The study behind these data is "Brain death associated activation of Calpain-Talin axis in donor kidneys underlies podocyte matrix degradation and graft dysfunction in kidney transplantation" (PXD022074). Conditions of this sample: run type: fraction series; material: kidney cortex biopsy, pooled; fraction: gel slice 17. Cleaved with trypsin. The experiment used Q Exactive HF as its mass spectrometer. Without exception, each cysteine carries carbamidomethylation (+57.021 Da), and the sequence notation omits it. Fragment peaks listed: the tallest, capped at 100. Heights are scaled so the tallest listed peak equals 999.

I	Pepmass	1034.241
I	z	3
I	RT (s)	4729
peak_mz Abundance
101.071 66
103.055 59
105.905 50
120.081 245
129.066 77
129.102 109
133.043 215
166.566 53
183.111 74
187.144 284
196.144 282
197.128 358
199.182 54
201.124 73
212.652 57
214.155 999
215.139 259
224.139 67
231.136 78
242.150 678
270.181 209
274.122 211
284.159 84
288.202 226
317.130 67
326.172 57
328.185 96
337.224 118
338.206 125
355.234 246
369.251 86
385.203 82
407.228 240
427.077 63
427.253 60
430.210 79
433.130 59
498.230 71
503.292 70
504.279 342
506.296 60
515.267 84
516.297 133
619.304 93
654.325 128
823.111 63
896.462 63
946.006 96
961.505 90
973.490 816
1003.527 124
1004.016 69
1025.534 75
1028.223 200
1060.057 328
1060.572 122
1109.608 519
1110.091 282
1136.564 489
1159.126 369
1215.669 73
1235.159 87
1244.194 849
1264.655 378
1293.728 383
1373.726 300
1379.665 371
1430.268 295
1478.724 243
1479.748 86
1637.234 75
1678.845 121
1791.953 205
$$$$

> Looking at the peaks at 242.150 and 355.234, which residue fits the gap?
gap=113.084; residue=leucine or isoleucine (L/I); residue mass=113.084

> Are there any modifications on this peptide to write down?
The answer is no.

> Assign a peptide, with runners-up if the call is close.
QILCVGLVVLDVISLVDKYPKEDSEIR (confident, 99%)

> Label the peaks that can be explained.
* 101.07 = a1
* 133.04 = Imm-C(cam)
* 183.11 = int. IS-H2O
* 201.12 = int. IS
* 214.16 = a2
* 224.14 = b2-H2O
* 242.15 = b2
* 270.18 = int. VGL
* 274.12 = int. LC
* 288.20 = y2
* 317.13 = int. CVG
* 328.19 = int. VLD
* 337.22 = b3-H2O
* 338.21 = b3-NH3
* 355.23 = b3
* 369.25 = int. VGLV
* 427.25 = int. VVLD
* 430.21 = y7-NH3^2+
* 498.23 = b4-NH3
* 504.28 = y4
* 515.27 = b4
* 619.30 = y5
* 654.33 = b6-NH3
* 896.46 = y15^2+
* 946.01 = y16^2+
* 973.49 = y8
* 1003.53 = y17^2+
* 1028.22 = prec-H2O^3+
* 1060.06 = y18^2+
* 1109.61 = y19^2+
* 1136.56 = y9
* 1159.13 = y20^2+
* 1215.67 = y21^2+
* 1235.16 = y22-H2O^2+
* 1244.19 = y22^2+
* 1264.66 = y10
* 1293.73 = y23^2+
* 1373.73 = y24^2+
* 1379.67 = y11
* 1430.27 = y25^2+
* 1478.72 = y12
* 1678.85 = y14
* 1791.95 = y15

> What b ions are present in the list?
b2, b3 and b4.